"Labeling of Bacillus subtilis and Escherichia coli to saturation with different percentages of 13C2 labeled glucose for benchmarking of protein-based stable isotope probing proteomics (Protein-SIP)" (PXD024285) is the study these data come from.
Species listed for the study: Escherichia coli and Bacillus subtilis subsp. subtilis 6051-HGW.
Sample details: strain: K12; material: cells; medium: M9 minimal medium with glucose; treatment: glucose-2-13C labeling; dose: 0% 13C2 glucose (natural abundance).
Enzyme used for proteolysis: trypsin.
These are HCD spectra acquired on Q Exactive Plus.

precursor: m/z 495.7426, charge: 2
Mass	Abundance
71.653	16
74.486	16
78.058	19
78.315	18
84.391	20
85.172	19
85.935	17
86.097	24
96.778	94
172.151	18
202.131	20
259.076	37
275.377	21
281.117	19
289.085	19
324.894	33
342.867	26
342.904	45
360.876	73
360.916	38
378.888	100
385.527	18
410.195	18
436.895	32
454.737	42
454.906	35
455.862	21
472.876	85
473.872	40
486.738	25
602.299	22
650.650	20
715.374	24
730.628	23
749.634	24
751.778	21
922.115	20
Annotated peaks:
y(5)+: 602.299
y(6)+: 715.374
b(2)-NH3+: 259.076
precursor-H2O++: 486.738
immonium L/I: 86.097
Peptide call: QM(+15.99)LNNAQR (highly likely)
Modifications: oxidation on M2
Molecular formula: C38H67N15O14S
Monoisotopic mass: 989.4713 Da
Precursor error: -0.6 ppm
Intensity explained: 11%
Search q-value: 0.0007
Protein: D-tagatose-1,6-bisphosphate aldolase subunit GatY (gatY, Q8X4R2)
Precursor neutral mass: 989.471 Da